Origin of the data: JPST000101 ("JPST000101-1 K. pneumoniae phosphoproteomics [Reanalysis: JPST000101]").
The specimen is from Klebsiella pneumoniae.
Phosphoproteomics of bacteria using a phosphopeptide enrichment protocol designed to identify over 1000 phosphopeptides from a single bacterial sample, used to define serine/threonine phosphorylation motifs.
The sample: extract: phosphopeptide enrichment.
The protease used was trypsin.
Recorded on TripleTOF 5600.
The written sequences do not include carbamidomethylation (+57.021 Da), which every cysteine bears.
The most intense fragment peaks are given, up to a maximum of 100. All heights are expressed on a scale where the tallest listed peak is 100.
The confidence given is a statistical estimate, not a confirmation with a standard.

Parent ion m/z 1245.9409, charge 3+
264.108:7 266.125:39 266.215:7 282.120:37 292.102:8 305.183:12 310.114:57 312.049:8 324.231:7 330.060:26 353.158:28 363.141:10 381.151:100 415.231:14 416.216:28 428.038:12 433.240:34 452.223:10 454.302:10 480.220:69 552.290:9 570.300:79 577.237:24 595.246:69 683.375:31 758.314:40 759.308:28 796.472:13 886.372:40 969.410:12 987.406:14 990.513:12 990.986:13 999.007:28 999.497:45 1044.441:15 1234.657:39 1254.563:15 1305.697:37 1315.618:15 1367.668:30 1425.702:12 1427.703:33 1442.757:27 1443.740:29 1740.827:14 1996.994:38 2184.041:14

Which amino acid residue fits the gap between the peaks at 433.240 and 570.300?
The match is histidine (H): gap 137.060, residue mass 137.059.

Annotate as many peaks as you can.
305.18 y3
433.24 y4
570.30 y5
683.38 y6
796.47 y7
1234.66 y10
1305.70 y11
1442.76 y12
1996.99 y18
999.01 y18 2+
1425.70 y26 2+
310.11 b3
381.15 b4
480.22 b5
595.25 b6
758.31 b7
886.37 b8
987.41 b9
1044.44 b10
1254.56 b12
1367.67 b13
415.23 y4-H2O
416.22 y4-NH3
552.29 y5-H2O
292.10 b3-H2O
363.14 b4-H2O
577.24 b6-H2O
969.41 b9-H2O
282.12 a3
353.16 a4
452.22 a5
266.13 int QH
324.23 int PII

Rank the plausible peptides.
N(deam)GHAVDYQTGPIIWGEPGTNGQHAFYQLIHQGTK
Estimated confidence: fairly high

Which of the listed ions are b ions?
b3, b4, b5, b6, b7, b8, b9, b10, b12 and b13.

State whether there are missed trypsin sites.
No, none.